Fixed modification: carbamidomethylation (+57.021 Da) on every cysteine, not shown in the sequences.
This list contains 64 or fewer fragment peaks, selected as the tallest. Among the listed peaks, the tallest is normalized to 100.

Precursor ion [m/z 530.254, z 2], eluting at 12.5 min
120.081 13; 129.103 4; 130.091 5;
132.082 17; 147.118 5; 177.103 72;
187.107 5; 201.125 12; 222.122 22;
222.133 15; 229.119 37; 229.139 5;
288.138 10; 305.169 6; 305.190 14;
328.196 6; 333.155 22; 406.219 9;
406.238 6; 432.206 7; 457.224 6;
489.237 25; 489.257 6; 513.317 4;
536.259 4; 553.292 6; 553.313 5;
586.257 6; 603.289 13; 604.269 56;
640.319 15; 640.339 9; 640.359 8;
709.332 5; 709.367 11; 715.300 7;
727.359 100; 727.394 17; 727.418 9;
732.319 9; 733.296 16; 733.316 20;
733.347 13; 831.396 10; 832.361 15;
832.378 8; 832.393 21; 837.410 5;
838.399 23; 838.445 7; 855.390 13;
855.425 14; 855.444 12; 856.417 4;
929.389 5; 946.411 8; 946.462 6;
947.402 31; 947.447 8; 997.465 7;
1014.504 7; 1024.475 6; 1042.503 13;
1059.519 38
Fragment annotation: 489.237 (y5), 603.289 (y6), 732.319 (y7), 831.396 (y8), 946.411 (y9), 229.119 (b2), 457.224 (b4), 586.257 (y6-NH3), 715.300 (y7-NH3), 929.389 (y9-NH3), 201.125 (a2)
Candidate sequences: {"IDVENGGAER": 0.90}
Formula: C42H70N14O18
Monoisotopic mass: 1058.4993 Da
Matched intensity: 15%
Measured neutral mass: 1058.493 Da
Stretches of unproven order: G6-R10

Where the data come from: Sample organism: Penaeus vannamei. Experimental condition: material: hemolymph. The enzyme used for digestion was trypsin. Recorded on TripleTOF 5600.